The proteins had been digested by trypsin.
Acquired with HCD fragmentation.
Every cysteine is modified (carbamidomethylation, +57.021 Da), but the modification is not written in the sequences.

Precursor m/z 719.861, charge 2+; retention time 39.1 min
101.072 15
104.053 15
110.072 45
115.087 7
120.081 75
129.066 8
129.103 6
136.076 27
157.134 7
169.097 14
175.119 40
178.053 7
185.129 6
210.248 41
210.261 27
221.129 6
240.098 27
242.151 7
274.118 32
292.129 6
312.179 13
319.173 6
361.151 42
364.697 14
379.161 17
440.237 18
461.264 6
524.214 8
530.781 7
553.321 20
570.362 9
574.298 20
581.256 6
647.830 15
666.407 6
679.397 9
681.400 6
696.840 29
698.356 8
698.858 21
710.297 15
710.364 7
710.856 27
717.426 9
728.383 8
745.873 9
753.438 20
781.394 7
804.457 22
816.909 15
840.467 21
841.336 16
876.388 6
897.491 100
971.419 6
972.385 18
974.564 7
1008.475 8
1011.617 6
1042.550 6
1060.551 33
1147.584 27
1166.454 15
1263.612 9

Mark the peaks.
175.119: y1, 312.179: y2, 440.237: y3, 553.321: y4, 666.407: y5, 753.438: y6, 840.467: y7, 897.491: y8, 1060.551: y9, 530.781: y9^2, 1147.584: y10, 574.298: y10^2, 647.830: y11^2, 292.129: b2, 379.161: b3, 1042.550: y9-H2O, 274.118: b2-H2O, 361.151: b3-H2O, 524.214: b4-H2O, 710.856: prec-H2O^2, 242.151: internal-IQ, 101.072: imm Q, 110.072: imm H, 120.081: imm F, 136.076: imm Y

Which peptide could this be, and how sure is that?
1. (carb)-TFSYGSSLIQHR 0.99

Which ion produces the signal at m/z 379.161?
m/z 379.161, ion b3, the first 3 residues (TFS), charge 1+.

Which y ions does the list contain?
y1, y2, y3, y4, y5, y6, y7, y8, y9, y10 and y11.